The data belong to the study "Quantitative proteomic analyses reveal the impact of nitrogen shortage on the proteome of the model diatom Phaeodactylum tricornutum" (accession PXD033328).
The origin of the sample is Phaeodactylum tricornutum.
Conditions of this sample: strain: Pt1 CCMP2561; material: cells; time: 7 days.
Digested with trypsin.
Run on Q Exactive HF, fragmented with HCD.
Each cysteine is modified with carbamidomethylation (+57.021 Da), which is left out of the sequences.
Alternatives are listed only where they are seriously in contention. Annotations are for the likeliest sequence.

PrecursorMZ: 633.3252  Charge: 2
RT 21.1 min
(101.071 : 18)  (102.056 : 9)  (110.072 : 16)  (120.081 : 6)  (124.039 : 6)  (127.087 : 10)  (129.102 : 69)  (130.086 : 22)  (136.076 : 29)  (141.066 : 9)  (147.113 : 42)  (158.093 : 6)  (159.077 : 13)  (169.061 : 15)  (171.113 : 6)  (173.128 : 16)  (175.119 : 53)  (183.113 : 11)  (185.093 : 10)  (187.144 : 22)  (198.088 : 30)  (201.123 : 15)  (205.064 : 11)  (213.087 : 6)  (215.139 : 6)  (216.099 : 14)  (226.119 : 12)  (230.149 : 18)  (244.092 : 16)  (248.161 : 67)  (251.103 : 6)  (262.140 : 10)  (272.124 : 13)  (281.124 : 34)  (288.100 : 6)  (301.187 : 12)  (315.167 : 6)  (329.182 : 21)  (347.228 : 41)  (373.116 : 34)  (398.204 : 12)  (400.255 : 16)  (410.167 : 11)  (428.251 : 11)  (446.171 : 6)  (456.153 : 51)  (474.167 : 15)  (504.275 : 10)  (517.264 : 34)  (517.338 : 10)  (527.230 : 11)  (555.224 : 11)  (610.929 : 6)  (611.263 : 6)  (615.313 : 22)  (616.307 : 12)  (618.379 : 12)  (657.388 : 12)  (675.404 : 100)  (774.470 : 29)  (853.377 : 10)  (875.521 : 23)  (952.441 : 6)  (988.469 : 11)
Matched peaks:
y1 +K 147.113
y2 +T 248.161
y3 +V 347.228
y5 +GI 517.338
y6 +T 618.379
y7 +G 675.404
y8 +V 774.470
y9 +T 875.521
b3 +EGG 244.092
y1-H2O 129.102
y1-NH3 130.086
y2-H2O 230.149
y7-H2O 657.388
b2-H2O 169.061
b4-H2O 373.116
b5-H2O 474.167
a1 102.056
a2 159.077
a3 216.099
int. GI 171.113
int. TV-CO 173.128
int. TV-H2O 183.113
int. TV 201.123
int. GM[+15.9949] 205.064
int. VGTG 315.167
int. GTGI 329.182
Best hit: EGGM[+15.9949]TVGTGIVTK
Certainty: 99%
Modified residues: oxidation on M4
Mass error: +2.0 ppm
Matched intensity: 54%
Backbone bonds with an ion: 9 of 12
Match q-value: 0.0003
Species: Phaeodactylum tricornutum
Residues whose order the peaks leave open: E1-G3, G9-I10